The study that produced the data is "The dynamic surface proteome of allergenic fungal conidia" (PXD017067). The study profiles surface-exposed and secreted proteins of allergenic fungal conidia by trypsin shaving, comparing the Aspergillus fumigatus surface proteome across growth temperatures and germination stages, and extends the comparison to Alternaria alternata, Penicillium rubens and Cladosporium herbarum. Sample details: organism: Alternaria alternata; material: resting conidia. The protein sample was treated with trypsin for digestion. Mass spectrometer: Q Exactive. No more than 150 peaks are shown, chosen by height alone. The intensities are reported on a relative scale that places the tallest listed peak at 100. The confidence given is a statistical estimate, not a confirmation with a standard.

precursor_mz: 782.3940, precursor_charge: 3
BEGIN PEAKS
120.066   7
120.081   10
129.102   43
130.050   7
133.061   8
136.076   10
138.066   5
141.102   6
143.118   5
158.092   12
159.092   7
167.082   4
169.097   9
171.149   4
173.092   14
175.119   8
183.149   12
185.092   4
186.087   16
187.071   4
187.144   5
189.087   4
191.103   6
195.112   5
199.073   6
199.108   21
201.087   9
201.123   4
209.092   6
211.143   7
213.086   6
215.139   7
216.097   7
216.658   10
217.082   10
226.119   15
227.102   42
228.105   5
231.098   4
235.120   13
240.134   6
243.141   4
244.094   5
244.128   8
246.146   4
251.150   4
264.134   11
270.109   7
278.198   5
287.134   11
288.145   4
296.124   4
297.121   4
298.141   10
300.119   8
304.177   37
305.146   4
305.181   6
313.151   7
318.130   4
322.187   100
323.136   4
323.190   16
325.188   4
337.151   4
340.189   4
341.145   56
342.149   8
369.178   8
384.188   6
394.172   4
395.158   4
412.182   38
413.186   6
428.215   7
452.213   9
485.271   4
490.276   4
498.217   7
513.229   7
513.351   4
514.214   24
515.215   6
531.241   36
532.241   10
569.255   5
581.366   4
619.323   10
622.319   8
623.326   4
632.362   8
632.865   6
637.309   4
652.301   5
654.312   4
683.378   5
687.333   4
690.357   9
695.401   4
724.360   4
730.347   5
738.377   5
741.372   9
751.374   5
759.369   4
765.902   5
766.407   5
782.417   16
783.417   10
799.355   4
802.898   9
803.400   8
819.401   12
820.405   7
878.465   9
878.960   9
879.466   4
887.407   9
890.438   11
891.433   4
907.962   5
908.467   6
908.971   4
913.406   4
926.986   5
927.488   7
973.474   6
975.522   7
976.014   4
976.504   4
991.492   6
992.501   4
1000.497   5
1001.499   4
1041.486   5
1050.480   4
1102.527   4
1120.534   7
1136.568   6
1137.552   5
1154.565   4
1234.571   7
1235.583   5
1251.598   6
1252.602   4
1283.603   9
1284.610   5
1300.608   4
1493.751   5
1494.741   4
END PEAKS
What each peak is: 322.187 [b3] | 341.145 [internal-PEN] | 412.182 [internal-PENA] | 304.177 [b3-H2O] | 531.241 [y5] | 514.214 [y5-NH3] | 323.190 [b3 isotope] | 173.092 [y2-H2O] | 819.401 [b8] | 890.438 [b9] | 287.134 [y3-H2O] | 298.141 [internal-PAE] | 619.323 [b6] | 532.241 [y5 isotope] | 741.372 [y7] | 690.357 [b7] | 802.898 [b15²⁺] | 622.319 [internal-PLPENA] | 342.149 [internal-PEN isotope] | 369.178 [internal-PAEA] | 803.400 [b15²⁺ isotope] | 120.066 [y1] | 1234.571 [b12] | 513.229 [y5-H2O] | 1120.534 [b11] | 498.217 [internal-PAEAE] | 820.405 [b8 isotope] | 973.474 [b10-H2O] | 305.181 [b3-H2O isotope] | 413.186 [internal-PENA isotope] | 991.492 [b10] | 908.467 [b17²⁺ isotope] | 515.215 [y5-NH3 isotope] | 191.103 [y2] | 738.377 [b14²⁺] | 569.255 [internal-PAEAEA] | 907.962 [b17²⁺] | 1235.583 [b12 isotope] | 490.276 [b5] | 992.501 [b10 isotope] | 891.433 [b9 isotope] | 340.189 [internal-LEP] | 305.146 [y3] | 1102.527 [b11-H2O] | 323.136 [internal-PEN-H2O] | 485.271 [internal-ENKL] | 623.326 [internal-PLPENA isotope] | 724.360 [y7-NH3] | 908.971 [b17²⁺ 2nd isotope]
Candidates: {"ALHPAEAEATENKLEPLPENAT": "almost certain"}
Mods: none; Chemical formula: C101H161N27O37; Calculated monoisotopic mass: 2344.1547 Da; Precursor error: +2.3 ppm; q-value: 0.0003; Specificity: one end was not made by the enzyme; Order not fixed by the main ion series: A1-H3, P4-A5, K13-L14, P16-L17, P18-E19